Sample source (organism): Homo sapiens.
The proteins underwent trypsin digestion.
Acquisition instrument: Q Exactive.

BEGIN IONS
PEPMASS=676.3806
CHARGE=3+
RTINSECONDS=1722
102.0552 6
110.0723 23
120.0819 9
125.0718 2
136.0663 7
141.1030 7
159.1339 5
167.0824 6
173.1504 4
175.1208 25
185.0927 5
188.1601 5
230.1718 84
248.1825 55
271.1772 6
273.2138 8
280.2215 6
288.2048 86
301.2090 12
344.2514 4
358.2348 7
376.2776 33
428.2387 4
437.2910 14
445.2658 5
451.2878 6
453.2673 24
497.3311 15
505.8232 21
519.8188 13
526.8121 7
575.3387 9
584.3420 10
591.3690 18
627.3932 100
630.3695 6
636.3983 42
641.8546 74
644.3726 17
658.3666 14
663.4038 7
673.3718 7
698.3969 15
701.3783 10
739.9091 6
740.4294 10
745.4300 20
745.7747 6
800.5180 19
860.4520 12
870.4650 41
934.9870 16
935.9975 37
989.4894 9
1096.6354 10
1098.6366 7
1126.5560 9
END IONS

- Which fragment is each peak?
  imm E 102.06; imm H 110.07; y1 175.12; intact tag 230.17; y2-NH3 271.18; y2 288.20; b3^2+ 451.29; b4^2+ 519.82; b5-H2O^2+ 575.34; b5^2+ 584.34; b6^2+ 641.85; b7^2+ 698.40; b8-H2O^2+ 739.91; y6 745.43; y7 860.45; b10^2+ 870.47; y8 989.49; y9 1126.56

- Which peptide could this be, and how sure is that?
  (+229.16)-K(+229.16)QWHEDITQDLR
Confidence: secure